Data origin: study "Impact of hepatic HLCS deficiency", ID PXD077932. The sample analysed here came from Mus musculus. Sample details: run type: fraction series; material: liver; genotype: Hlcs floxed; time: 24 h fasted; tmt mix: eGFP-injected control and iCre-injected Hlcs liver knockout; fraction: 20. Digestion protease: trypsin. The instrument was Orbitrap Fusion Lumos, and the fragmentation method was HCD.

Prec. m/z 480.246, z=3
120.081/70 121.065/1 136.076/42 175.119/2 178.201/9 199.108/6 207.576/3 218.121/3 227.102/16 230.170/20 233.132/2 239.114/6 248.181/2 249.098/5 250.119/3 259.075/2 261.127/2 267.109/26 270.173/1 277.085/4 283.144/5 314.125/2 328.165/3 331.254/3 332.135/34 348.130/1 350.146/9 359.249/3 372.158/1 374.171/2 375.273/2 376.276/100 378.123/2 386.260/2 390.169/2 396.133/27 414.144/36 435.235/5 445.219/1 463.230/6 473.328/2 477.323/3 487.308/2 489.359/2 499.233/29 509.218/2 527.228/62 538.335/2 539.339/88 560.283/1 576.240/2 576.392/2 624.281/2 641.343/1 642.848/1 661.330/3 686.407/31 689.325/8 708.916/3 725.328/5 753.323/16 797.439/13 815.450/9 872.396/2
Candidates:
1. HEM(+15.99)LPEFYK(+229.16), 0.99
Matched intensity: 86%
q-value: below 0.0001
From protein: Cullin-associated NEDD8-dissociated protein 1 (Cand1, Q6ZQ38)
Position in protein: 365-373
Species: Mus musculus
Measured neutral mass: 1437.716 Da
Residues whose order the peaks leave open: H1-E2
Explained peaks:
120.081/70(immonium F) 121.065/1(unassigned) 136.076/42(immonium Y) 175.119/2(unassigned) 178.201/9(unassigned) 199.108/6(int(PE-CO)) 207.576/3(b3²⁺) 218.121/3(unassigned) 227.102/16(int(PE)) 230.170/20(intact tag) 233.132/2(int(M(+15.99)L-CO)) 239.114/6(a2) 248.181/2(unassigned) 249.098/5(b2-H2O) 250.119/3(unassigned) 259.075/2(int(EM(+15.99)-H2O)) 261.127/2(int(M(+15.99)L)) 267.109/26(b2) 270.173/1(y2²⁺) 277.085/4(int(EM(+15.99))) 283.144/5(unassigned) 314.125/2(unassigned) 328.165/3(unassigned) 331.254/3(unassigned) 332.135/34(unassigned) 348.130/1(unassigned) 350.146/9(b3-CH4SO) 359.249/3(y1-NH3) 372.158/1(int(EM(+15.99)L-H2O)) 374.171/2(int(PEF)) 375.273/2(unassigned) 376.276/100(y1) 378.123/2(unassigned) 386.260/2(unassigned) 390.169/2(int(EM(+15.99)L)) 396.133/27(b3-H2O) 414.144/36(b3) 435.235/5(unassigned) 445.219/1(unassigned) 463.230/6(b4-CH4SO) 473.328/2(unassigned) 477.323/3(unassigned) 487.308/2(unassigned) 489.359/2(unassigned) 499.233/29(a4) 509.218/2(b4-H2O) 527.228/62(b4) 538.335/2(unassigned) 539.339/88(y2) 560.283/1(b5-CH4SO) 576.240/2(unassigned) 576.392/2(unassigned) 624.281/2(b5) 641.343/1(unassigned) 642.848/1(unassigned) 661.330/3(unassigned) 686.407/31(y3) 689.325/8(b6-CH4SO) 708.916/3(unassigned) 725.328/5(a6) 753.323/16(b6) 797.439/13(y4-H2O) 815.450/9(y4) 872.396/2(unassigned)